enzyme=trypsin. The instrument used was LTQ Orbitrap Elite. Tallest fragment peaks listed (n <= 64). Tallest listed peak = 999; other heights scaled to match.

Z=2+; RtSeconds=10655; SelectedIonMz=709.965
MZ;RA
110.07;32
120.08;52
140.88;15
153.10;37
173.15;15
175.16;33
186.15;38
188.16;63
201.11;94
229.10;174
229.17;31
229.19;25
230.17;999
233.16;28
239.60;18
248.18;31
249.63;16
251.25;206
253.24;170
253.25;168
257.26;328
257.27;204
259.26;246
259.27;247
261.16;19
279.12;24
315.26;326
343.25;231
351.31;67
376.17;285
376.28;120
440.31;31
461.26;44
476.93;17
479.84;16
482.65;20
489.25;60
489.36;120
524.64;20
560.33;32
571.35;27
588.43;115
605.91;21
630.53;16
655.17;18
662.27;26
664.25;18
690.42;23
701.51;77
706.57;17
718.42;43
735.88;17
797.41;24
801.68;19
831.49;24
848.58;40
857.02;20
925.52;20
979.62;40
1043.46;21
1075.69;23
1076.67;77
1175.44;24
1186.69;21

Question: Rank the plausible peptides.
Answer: (tmt)-IPMFIVLK(tmt)
Estimated confidence: very high, 99%

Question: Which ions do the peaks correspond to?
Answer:
| m/z | ion |
|---|---|
| 230.17 | cleaved tag |
| 315.26 | a1 |
| 376.17 | int. PMF |
| 343.25 | b1 |
| 489.36 | y2 |
| 376.28 | y1 |
| 588.43 | y3 |
| 1076.67 | y7 |
| 701.51 | y4 |
| 489.25 | int. PMFI |
| 120.08 | Imm-F |
| 718.42 | b4 |
| 848.58 | y5 |
| 979.62 | y6 |
| 440.31 | b2 |
| 571.35 | b3 |
| 831.49 | b5 |
| 690.42 | a4 |

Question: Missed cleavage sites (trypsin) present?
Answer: No missed sites.

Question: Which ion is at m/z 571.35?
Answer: Peak at m/z 571.35, assigned b3: the first 3 residues (IPM), charge 1+.

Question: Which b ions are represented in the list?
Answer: b1, b2, b3, b4 and b5.

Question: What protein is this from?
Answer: Prolyl endopeptidase (MGAL_10B066831, A0A8B6BMG3), residues 449 to 456 (shared; other genes: 1).